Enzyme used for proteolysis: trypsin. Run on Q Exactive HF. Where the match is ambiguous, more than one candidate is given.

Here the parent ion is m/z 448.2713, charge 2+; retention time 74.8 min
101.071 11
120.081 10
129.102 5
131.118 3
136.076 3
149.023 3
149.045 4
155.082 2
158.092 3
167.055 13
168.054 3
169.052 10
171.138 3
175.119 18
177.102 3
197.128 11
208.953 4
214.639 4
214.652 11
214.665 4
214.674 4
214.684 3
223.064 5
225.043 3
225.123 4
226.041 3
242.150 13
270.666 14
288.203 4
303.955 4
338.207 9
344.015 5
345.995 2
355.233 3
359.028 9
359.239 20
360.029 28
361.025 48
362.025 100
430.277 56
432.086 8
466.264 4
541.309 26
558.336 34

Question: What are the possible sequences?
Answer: (-17.03)-QLLQAALR
P(correct): 99%
Other candidates: nothing close

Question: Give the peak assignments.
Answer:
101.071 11 immonium Q
120.081 10 n/a
129.102 5 n/a
131.118 3 n/a
136.076 3 n/a
149.023 3 n/a
149.045 4 n/a
155.082 2 n/a
158.092 3 y1-NH3
167.055 13 n/a
168.054 3 n/a
169.052 10 n/a
171.138 3 n/a
175.119 18 y1
177.102 3 n/a
197.128 11 a2
208.953 4 n/a
214.639 4 n/a
214.652 11 n/a
214.665 4 n/a
214.674 4 n/a
214.684 3 n/a
223.064 5 n/a
225.043 3 n/a
225.123 4 b2
226.041 3 n/a
242.150 13 n/a
270.666 14 n/a
288.203 4 y2
303.955 4 n/a
338.207 9 b3
344.015 5 n/a
345.995 2 n/a
355.233 3 internal LLQ
359.028 9 n/a
359.239 20 y3
360.029 28 n/a
361.025 48 n/a
362.025 100 n/a
430.277 56 y4
432.086 8 n/a
466.264 4 b4
541.309 26 y5-NH3
558.336 34 y5

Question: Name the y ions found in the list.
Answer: y1, y2, y3, y4 and y5.